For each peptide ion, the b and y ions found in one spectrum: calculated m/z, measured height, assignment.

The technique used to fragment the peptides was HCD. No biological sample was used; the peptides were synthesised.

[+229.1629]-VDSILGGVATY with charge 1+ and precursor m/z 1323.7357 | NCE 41
182.081:1.0 [y1]
283.129:1.0 [y2]
329.239:18.0 [b1]
444.266:99.0 [b2]
531.298:100.0 [b3]
644.382:31.0 [b4]
757.466:14.0 [b5]
814.487:16.0 [b6]
871.509:17.0 [b7]
970.577:2.0 [b8]

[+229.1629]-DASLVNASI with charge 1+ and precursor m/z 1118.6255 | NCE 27
345.197:14.0 [b1]
404.214:1.0 [y4]
416.234:15.0 [b2]
503.266:25.0 [b3]
616.350:64.0 [b4]
715.419:100.0 [b5]
774.436:1.0 [y8]
829.462:55.0 [b6]
900.499:72.0 [b7]
987.531:39.0 [b8]

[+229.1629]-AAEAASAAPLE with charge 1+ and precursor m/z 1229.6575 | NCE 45
148.060:1.0 [y1]
261.145:6.0 [y2]
301.207:74.0 [b1]
358.197:2.0 [y3]
372.244:60.0 [b2]
501.287:100.0 [b3]
572.324:76.0 [b4]
643.361:46.0 [b5]
730.393:19.0 [b6]
801.430:2.0 [b7]

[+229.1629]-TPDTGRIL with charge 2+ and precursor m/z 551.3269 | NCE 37
132.102:9.0 [y1]
245.186:14.0 [y2]
331.218:100.0 [b1]
386.222:3.0 [y7++]
401.287:2.0 [y3]
428.271:3.0 [b2]
429.238:78.0 [b6++]
458.309:5.0 [y4]
485.780:8.0 [b7++]
543.298:76.0 [b3]
559.356:91.0 [y5]
644.345:8.0 [b4]
674.383:3.0 [y6]
701.367:6.0 [b5]
771.436:31.0 [y7]